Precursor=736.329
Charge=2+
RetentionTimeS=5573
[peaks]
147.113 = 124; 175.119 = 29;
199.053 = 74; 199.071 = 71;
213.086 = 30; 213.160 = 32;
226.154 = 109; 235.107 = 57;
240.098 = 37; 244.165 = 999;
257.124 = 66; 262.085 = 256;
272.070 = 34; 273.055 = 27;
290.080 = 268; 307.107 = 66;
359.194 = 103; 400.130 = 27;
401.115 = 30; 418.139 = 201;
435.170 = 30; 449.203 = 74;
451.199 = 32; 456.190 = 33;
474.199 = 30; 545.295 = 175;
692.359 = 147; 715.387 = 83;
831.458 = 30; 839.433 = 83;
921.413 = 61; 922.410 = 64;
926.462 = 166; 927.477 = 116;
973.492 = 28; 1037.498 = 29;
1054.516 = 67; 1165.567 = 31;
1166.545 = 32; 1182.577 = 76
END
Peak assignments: 147.113 -> y1, 244.165 -> y2, 359.194 -> y3, 545.295 -> y5, 692.359 -> y6, 839.433 -> y7, 926.462 -> y8, 1054.516 -> y9, 1182.577 -> y10, 290.080 -> b2, 418.139 -> b3, 226.154 -> y2-H2O, 1037.498 -> y9-NH3, 272.070 -> b2-H2O, 400.130 -> b3-H2O, 401.115 -> b3-NH3, 262.085 -> a2, 213.086 -> int(DP), 235.107 -> int(SF), 257.124 -> int(QQ), 449.203 -> int(FSVD)
Candidate: C[Carbamidomethyl]EQQSFFSVDPK - high, 99%
Formula: C64H94N16O22S
Bonds covered: 9 of 11
Measured neutral mass: 1470.643 Da
Order not fixed by the main ion series: C1-E2, S8-V9

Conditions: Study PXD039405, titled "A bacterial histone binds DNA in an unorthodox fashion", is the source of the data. The study tests whether the histone-fold protein Bd0055 is an abundant chromatin component in the predatory bacterium Bdellovibrio bacteriovorus. Label-free proteomics was done on whole cell extracts of attack-phase cells and on sucrose-gradient fractions (soluble top fraction versus nucleoid fraction) to measure protein abundance and nucleoid enrichment. This deposit holds whole cell extract runs and top-fraction runs, each in duplicate. Sample details: organism: Bdellovibrio bacteriovorus; material: cells; extract: whole cell extract; method: Q Exactive, HCD, 120 min gradient. Protease used: trypsin. Ion dissociation was performed by HCD.